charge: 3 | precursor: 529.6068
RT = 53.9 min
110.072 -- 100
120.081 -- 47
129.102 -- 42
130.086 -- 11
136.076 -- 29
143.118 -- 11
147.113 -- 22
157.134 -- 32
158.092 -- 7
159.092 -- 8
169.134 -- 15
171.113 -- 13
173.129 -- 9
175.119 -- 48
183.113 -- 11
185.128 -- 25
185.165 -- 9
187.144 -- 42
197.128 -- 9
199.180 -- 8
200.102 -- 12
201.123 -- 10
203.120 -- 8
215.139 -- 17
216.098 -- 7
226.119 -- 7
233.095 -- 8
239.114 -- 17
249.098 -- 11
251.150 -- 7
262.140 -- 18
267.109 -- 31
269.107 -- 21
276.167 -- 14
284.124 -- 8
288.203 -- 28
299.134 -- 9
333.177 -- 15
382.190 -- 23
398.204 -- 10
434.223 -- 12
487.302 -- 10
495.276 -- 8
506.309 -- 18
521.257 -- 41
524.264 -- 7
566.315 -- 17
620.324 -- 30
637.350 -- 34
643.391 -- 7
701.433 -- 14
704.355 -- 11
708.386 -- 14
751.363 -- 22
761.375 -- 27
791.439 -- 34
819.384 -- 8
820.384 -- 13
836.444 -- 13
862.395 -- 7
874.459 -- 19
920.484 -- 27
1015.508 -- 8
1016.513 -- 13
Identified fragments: 147.113 y1, 262.140 y2, 333.177 y3, 434.223 y4, 521.257 y5, 620.324 y6, 751.363 y7, 269.107 b2, 382.190 b3, 495.276 b4, 566.315 b5, 637.350 b6, 708.386 b7, 836.444 b8, 129.102 y1-H2O, 130.086 y1-NH3, 862.395 y8-NH3, 110.072 imm. H
Candidate: MHLIAAAQMVSTADK
Confidence: very strong, 99%
Formula: C67H115N19O21S2 | Precursor mass error: +1.8 ppm | Source protein: Hydrolase, carbon-nitrogen family (MXAN_2064, Q1DAN0) | Taxon: Myxococcus xanthus | Order taken from the database: M1-H2

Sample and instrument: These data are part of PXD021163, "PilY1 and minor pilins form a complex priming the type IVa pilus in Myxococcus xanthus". Sampled organism(s): Myxococcus xanthus DK 1622. Proteins were cut into peptides with trypsin. Acquired on Q Exactive.